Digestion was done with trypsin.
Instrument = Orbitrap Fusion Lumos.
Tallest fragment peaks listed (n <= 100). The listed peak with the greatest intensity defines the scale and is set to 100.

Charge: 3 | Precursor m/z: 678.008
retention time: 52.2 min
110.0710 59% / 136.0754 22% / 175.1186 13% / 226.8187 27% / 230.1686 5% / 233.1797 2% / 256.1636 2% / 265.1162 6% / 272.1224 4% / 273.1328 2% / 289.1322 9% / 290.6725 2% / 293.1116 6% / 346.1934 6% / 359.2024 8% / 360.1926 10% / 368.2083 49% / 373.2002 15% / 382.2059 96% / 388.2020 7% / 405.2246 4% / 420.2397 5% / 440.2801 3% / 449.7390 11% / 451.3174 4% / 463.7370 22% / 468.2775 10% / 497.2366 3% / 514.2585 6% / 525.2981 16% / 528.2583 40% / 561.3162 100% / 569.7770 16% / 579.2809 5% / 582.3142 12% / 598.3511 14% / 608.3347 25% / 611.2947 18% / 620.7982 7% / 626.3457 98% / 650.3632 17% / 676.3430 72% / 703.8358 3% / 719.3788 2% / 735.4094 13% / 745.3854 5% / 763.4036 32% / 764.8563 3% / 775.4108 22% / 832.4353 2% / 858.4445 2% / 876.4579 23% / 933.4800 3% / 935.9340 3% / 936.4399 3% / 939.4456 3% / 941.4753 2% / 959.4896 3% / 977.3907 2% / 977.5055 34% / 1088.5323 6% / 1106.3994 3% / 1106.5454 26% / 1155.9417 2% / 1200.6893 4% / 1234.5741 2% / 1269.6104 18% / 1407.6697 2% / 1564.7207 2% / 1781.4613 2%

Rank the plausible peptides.
[TMTpro]-YGTHYETTVN[Deamidated]GVVMR
Estimated probability: 0.99
Alternatives: n/a

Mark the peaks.
110.0710 = imm(H) | 136.0754 = imm(Y) | 175.1186 = y1+ | 256.1636 = internal GVV | 265.1162 = internal YE-CO | 272.1224 = internal VN[Deamidated]G | 289.1322 = y2-NH3+ | 293.1116 = internal YE | 373.2002 = b4-H2O++ | 382.2059 = b4++ | 388.2020 = y3-NH3+ | 405.2246 = y3+ | 440.2801 = a1+ | 463.7370 = b5++ | 468.2775 = b1+ | 525.2981 = b2+ | 528.2583 = b6++ | 561.3162 = y5+ | 569.7770 = b7-H2O++ | 598.3511 = a3+ | 608.3347 = b3-H2O+ | 626.3457 = b3+ | 676.3430 = y6+ | 703.8358 = y12++ | 735.4094 = a4+ | 763.4036 = b4+ | 764.8563 = b11++ | 775.4108 = y7+ | 858.4445 = y8-H2O+ | 876.4579 = y8+ | 959.4896 = y9-H2O+ | 977.5055 = y9+ | 1088.5323 = y10-H2O+ | 1106.5454 = y10+ | 1269.6104 = y11+